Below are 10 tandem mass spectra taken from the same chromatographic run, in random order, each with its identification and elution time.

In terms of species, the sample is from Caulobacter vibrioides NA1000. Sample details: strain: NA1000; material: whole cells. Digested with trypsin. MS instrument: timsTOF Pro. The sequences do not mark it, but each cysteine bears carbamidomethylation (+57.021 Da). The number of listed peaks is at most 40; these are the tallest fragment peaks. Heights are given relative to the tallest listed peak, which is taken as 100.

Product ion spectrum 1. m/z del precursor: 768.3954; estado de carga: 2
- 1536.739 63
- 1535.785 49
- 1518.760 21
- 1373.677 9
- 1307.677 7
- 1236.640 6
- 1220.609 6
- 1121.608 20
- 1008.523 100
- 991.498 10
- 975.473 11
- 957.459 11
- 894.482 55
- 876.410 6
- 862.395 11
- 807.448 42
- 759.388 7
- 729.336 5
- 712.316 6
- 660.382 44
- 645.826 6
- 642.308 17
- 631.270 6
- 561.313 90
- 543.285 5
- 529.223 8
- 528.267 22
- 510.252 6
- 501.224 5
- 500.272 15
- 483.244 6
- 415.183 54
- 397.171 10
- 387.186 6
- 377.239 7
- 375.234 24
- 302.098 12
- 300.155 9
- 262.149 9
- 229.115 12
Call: IDADLNSFVWLSR
Confidence: almost certain, 99%
Assigned peaks: {"y2": 262.149, "y3": 375.234, "y4": 561.313, "y5": 660.382, "y6": 807.448, "y7": 894.482, "y8": 1008.523, "y9": 1121.608, "y10": 1236.640, "y11": 1307.677, "b2": 229.115, "b3": 300.155, "b4": 415.183, "b5": 528.267, "b6": 642.308, "b7": 729.336, "b8": 876.410, "b9": 975.473, "y8-NH3": 991.498, "y11-NH3²⁺": 645.826, "b4-H2O": 397.171, "b5-H2O": 510.252, "b7-NH3": 712.316, "b9-H2O": 957.459, "a4": 387.186, "a5": 500.272, "precursor-H2O²⁺": 759.388, "precursor": 1535.785, "internal-DAD": 302.098}
Eluted at 44.5 min

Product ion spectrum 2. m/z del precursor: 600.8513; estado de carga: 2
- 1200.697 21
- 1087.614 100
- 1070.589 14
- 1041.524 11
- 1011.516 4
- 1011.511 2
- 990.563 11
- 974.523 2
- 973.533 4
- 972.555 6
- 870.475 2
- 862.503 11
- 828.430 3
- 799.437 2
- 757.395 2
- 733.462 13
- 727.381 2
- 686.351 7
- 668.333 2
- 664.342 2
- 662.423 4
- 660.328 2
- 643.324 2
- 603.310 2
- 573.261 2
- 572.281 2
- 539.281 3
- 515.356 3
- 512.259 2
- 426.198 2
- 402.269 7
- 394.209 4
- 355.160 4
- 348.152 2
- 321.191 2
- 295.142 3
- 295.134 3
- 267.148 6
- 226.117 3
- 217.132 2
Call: IPQEAFIAALK
Confidence: almost certain, 99%
Assigned peaks: {"y4": 402.269, "y5": 515.356, "y6": 662.423, "y7": 733.462, "y8": 862.503, "y9": 990.563, "y10": 1087.614, "b5": 539.281, "b6": 686.351, "b7": 799.437, "b8": 870.475, "y9-H2O": 972.555, "y9-NH3": 973.533, "y10-NH3": 1070.589, "b3-H2O": 321.191, "b6-H2O": 668.333, "precursor": 1200.697, "internal-PQ": 226.117, "internal-PQE": 355.160, "internal-PQEA": 426.198}
Eluted at 42.9 min

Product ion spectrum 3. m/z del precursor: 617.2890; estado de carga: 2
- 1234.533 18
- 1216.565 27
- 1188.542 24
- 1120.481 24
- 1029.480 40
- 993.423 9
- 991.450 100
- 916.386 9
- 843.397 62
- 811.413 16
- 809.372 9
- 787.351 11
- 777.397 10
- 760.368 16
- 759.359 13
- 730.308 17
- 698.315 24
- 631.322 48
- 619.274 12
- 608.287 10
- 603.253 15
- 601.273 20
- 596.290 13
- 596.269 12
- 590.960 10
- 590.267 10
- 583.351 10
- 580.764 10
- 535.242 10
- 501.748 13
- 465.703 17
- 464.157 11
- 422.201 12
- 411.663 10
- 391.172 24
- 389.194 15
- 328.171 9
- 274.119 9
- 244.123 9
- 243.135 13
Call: LETMRPDWW
Confidence: almost certain, 99%
Assigned peaks: {"y2": 391.172, "y4": 603.253, "y5": 759.359, "y7": 991.450, "y8": 1120.481, "b2": 243.135, "b5": 631.322, "b7": 843.397, "b7²⁺": 422.201, "b8": 1029.480, "precursor-H2O²⁺": 608.287, "internal-TMR": 389.194}
Eluted at 39.8 min

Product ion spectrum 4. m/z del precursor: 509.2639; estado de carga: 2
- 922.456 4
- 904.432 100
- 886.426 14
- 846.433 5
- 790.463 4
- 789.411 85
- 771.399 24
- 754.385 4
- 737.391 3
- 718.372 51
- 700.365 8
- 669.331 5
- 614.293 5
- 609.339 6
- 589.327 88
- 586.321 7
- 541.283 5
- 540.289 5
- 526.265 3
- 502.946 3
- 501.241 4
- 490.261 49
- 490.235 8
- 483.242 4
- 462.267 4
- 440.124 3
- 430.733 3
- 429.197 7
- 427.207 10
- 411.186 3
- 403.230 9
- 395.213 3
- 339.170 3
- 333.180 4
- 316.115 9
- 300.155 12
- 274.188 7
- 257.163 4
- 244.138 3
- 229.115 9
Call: IDAEVSEVR
Confidence: almost certain, 99%
Assigned peaks: {"y2": 274.188, "y3": 403.230, "y4": 490.261, "y5": 589.327, "y6": 718.372, "y7": 789.411, "y7²⁺": 395.213, "y8": 904.432, "b2": 229.115, "b3": 300.155, "b4": 429.197, "y2-NH3": 257.163, "y6-H2O": 700.365, "y7-H2O": 771.399, "y8-H2O": 886.426, "b4-H2O": 411.186, "internal-DAE": 316.115}
Eluted at 22.6 min

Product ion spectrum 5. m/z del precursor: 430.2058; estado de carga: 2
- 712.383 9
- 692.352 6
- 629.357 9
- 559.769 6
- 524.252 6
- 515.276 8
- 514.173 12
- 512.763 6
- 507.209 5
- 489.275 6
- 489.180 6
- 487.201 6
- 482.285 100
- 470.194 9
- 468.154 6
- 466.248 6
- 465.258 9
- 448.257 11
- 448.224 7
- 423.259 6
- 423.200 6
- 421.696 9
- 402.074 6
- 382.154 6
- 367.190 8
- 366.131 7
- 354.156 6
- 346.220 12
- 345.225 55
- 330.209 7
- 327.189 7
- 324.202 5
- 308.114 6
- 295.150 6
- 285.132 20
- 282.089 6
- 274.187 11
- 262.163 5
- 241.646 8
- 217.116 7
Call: DDFHAVR
Confidence: highly likely, 90%
Assigned peaks: {"y2": 274.187, "y3": 345.225, "y4": 482.285, "y4²⁺": 241.646, "y5": 629.357, "y4-NH3": 465.258, "precursor-NH3²⁺": 421.696}
Eluted at 21.8 min

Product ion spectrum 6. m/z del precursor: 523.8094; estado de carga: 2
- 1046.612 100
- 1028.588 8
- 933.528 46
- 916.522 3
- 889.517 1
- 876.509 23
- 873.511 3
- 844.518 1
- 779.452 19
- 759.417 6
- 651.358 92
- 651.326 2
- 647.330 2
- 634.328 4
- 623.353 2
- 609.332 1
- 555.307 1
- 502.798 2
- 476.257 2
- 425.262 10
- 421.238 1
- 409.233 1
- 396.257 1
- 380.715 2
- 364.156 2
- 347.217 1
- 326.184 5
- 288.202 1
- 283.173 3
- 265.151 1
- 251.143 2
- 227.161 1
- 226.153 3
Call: IGPKPEHIR
Confidence: almost certain, 99%
Assigned peaks: {"y2": 288.202, "y3": 425.262, "y5": 651.358, "y5²⁺": 326.184, "y6": 779.452, "y7": 876.509, "y8": 933.528, "b4": 396.257, "b7": 759.417, "y5-NH3": 634.328, "precursor": 1046.612, "internal-PK": 226.153}
Eluted at 15.9 min

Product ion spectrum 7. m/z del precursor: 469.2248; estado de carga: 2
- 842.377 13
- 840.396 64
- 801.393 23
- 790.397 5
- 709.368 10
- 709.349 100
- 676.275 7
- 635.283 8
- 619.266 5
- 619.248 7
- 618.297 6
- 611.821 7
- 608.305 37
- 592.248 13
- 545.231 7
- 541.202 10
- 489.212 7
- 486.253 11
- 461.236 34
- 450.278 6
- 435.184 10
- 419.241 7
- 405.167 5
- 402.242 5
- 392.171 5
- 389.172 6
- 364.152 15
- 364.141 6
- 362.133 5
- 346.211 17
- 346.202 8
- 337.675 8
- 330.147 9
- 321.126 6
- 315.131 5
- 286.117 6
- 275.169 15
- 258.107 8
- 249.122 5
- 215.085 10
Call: PMTFDAAGK
Confidence: almost certain, 99%
Assigned peaks: {"y3": 275.169, "y4": 346.211, "y5": 461.236, "y6": 608.305, "y7": 709.349, "y8": 840.396, "b3": 330.147, "b5": 592.248, "internal-TF": 249.122, "internal-DAA": 258.107, "internal-DAAG": 315.131, "internal-TFD": 364.152, "internal-TFDA": 435.184}
Eluted at 30.5 min

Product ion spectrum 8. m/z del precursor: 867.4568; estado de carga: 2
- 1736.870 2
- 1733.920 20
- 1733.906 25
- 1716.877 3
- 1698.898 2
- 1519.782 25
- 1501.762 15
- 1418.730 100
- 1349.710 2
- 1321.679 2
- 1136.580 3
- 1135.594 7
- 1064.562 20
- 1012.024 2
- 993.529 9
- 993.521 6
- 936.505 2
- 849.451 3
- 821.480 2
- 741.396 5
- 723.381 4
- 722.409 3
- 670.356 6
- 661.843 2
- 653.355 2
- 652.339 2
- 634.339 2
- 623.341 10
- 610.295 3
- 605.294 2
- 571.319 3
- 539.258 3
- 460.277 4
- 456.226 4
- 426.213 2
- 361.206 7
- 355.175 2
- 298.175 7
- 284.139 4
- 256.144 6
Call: ITTPWAAGDVVYVVDK
Confidence: almost certain, 99%
Assigned peaks: {"y3": 361.206, "y4": 460.277, "y5": 623.341, "y6": 722.409, "y7": 821.480, "y8": 936.505, "y9": 993.521, "y10": 1064.562, "y11": 1135.594, "y12": 1321.679, "y13": 1418.730, "y14": 1519.782, "b6": 670.356, "b7": 741.396, "y14-H2O": 1501.762, "b3-H2O": 298.175, "b7-H2O": 723.381, "precursor": 1733.906, "internal-PW-CO": 256.144, "internal-PW": 284.139, "internal-PWA": 355.175, "internal-PWAA": 426.213, "internal-TPWA": 456.226}
Eluted at 41.7 min

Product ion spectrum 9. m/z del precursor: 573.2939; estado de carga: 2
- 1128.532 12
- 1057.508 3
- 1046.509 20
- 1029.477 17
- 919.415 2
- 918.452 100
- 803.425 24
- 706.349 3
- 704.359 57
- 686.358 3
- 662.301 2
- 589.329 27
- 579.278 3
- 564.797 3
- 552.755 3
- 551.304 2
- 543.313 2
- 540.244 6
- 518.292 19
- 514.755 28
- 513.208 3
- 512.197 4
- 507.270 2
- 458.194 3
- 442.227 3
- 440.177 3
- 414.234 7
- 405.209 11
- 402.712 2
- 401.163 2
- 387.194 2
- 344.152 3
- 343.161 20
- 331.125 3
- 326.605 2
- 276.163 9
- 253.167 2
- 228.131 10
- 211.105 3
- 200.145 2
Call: VQDVDAIETR
Confidence: almost certain, 99%
Assigned peaks: {"y2": 276.163, "y3": 405.209, "y4": 518.292, "y5": 589.329, "y6": 704.359, "y7": 803.425, "y8": 918.452, "y9": 1046.509, "b2": 228.131, "b3": 343.161, "b4": 442.227, "y3-H2O": 387.194, "y9-NH3": 1029.477, "y9-H2O²⁺": 514.755, "b2-NH3": 211.105, "a4": 414.234, "internal-DVDA": 401.163}
Eluted at 22.7 min

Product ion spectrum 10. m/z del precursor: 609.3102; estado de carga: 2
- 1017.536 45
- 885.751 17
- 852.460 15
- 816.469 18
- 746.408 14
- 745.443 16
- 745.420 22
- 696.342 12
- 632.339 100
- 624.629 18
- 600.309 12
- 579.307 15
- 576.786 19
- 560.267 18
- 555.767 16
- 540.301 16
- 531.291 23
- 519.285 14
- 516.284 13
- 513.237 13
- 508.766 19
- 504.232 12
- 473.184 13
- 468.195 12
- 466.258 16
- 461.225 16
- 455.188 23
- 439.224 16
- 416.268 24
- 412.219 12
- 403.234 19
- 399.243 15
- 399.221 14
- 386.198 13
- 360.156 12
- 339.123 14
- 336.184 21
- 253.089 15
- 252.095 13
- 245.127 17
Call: AESGGAITN(+0.98)QLR
Confidence: highly likely, 90%
Competing matches: AESGGAITNQ(+0.98)LR (less likely, 10%)
The peaks do not settle the modification site.
Assigned peaks for the leading candidate: {"y3": 416.268, "y4": 531.291, "y5": 632.339, "y6": 745.420, "y7": 816.469, "y10": 1017.536, "b6-H2O": 455.188, "precursor-H2O²⁺": 600.309}
Eluted at 20.9 min